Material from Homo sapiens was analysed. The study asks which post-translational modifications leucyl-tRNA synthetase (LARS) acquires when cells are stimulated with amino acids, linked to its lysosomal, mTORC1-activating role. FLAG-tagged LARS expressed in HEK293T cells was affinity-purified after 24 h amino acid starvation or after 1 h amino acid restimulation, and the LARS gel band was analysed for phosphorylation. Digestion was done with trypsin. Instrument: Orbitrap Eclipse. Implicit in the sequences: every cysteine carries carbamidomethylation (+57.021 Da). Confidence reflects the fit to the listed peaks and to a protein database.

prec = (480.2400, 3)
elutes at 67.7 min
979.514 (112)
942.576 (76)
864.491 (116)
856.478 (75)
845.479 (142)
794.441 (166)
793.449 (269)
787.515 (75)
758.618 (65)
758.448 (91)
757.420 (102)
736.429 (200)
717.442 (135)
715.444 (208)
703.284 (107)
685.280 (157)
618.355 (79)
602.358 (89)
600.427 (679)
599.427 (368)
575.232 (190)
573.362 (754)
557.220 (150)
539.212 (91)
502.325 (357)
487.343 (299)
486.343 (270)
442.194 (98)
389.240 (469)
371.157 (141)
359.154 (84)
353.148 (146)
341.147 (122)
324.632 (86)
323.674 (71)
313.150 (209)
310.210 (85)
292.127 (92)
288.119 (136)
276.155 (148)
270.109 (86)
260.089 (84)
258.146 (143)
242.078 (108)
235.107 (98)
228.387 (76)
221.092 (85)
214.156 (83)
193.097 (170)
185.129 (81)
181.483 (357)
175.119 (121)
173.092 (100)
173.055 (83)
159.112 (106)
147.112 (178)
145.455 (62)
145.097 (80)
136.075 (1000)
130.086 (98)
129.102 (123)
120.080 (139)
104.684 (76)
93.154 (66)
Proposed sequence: ESATADAGYAILEK, probability 0.99
Mods: none
Chemical formula: C62H99N15O24
Error: -0.4 ppm
Protein's organism: Homo sapiens
Residues whose order the peaks leave open: E1-A3, T4-A5
Ions assigned:
ion	m/z
y1	147.112
y2	276.155
y3	389.240
y4	502.325
y5	573.362
y6	736.429
y7	793.449
y8	864.491
y9	979.514
b3	288.119
b6	575.232
b8	703.284
y1-H2O	129.102
y1-NH3	130.086
y2-H2O	258.146
b3-H2O	270.109
b4-H2O	371.157
b5-H2O	442.194
b6-H2O	557.220
b8-H2O	685.280
internal-AT-CO	145.097
internal-AT	173.092
internal-AI	185.129
internal-GY-CO	193.097
internal-GY	221.092
internal-YA	235.107
internal-AGY	292.127
imm Y	136.075
Probable co-eluting peptide: GDSVIVVLR [z=2] - b2 173.055, y1 175.119, b3 260.089, b4 359.154, y4 486.343, y5 599.427